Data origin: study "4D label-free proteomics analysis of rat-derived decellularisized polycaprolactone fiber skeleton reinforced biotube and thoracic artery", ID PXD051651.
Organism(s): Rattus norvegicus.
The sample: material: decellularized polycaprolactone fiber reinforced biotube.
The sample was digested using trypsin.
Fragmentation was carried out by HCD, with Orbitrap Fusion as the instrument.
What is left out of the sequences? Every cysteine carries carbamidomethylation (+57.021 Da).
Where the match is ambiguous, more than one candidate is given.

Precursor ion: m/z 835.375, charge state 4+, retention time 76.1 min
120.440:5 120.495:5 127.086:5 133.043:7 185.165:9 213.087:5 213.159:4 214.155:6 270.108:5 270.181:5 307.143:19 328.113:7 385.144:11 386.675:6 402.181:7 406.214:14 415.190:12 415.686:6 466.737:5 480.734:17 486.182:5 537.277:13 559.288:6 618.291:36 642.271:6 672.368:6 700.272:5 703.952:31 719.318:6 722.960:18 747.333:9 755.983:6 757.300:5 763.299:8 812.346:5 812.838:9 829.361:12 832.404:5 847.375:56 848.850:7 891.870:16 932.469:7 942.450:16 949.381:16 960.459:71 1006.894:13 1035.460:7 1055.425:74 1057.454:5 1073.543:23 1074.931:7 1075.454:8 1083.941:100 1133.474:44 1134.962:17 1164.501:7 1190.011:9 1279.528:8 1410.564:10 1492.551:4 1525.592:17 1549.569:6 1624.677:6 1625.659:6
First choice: QICPFGSGIIVGPDDSAVDMDECKEPDVCK, probability 99%
PTMs: only the fixed ones; Bond coverage: 19 of 29; Protein: Fibrillin-1 (Fbn1, A6HPX0); Residues: 2110-2139; Species: Rattus norvegicus; Observed mass: 3337.471 Da
Ion assignments: 1083.941: y19++ | 1055.425: y18++ | 960.459: b9+ | 847.375: b8+ | 1133.474: y20++ | 618.291: y5+ | 703.952: y18+++ | 1073.543: b10+ | 307.143: y2+ | 722.960: y19+++ | 1525.592: y12+ | 891.870: y15++ | 942.450: b9-H2O+ | 949.381: y16++ | 406.214: y3+ | 1006.894: y17++ | 829.361: b8-H2O+ | 1410.564: y11+ | 185.165: internal-IV-CO | 747.333: y6+ | 1190.011: y21++ | 812.838: y13++ | 763.299: y12++ | 1279.528: y10+ | 1074.931: y19-H2O++ | 328.113: internal-PDD | 133.043: immonium C(cam) | 402.181: b3+ | 1164.501: y9+ | 932.469: a9+ | 1035.460: y8+ | 1624.677: y13+ | 214.155: a2+ | 559.288: internal-PFGSGI | 755.983: y20+++ | 213.087: internal-PD | 270.108: internal-GPD | 486.182: internal-PDDSA | 270.181: internal-IVG | 213.159: internal-IV